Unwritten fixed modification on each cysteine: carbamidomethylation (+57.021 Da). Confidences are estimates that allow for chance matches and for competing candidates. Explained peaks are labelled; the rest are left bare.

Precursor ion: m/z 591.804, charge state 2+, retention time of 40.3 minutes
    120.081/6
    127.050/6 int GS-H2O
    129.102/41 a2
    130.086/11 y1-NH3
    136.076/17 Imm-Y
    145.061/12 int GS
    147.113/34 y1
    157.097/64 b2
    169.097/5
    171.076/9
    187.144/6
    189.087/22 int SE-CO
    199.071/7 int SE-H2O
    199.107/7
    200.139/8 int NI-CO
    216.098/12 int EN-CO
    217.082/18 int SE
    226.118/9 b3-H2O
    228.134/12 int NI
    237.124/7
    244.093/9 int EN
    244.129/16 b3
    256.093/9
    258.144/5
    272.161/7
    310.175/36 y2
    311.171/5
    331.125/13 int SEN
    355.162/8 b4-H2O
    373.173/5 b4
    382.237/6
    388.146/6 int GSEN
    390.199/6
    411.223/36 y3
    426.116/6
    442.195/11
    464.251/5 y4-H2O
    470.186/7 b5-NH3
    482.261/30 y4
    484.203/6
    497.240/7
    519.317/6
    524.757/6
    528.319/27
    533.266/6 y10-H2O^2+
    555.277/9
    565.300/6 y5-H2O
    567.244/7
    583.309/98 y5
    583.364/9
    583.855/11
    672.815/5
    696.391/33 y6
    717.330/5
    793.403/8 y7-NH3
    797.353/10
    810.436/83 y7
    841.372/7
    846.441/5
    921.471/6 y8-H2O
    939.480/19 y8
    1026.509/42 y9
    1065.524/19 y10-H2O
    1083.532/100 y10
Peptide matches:
#1 VGSENITATYK [0.99]
Modified residues: none | Share of listed intensity explained: 80% | Backbone bonds with an ion: 10 of 10 | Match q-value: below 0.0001 | Protein: non-specific protein-tyrosine kinase (LOC113495033, A0A7E5VM51) | Protein's organism: Trichoplusia ni | Measured neutral mass: 1181.593 Da | Order not fixed by the main ion series: none

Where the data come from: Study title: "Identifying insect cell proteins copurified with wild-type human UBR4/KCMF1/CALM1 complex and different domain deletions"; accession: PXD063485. The material is from Trichoplusia ni. Conditions of this sample: strain: High Five cells; material: purified recombinant human UBR4/KCMF1/CALM1 complex with copurified insect proteins; extract: HisTrap affinity and size-exclusion purification. The digesting enzyme was trypsin. Precursors were fragmented using HCD; instrument: Orbitrap Exploris 480.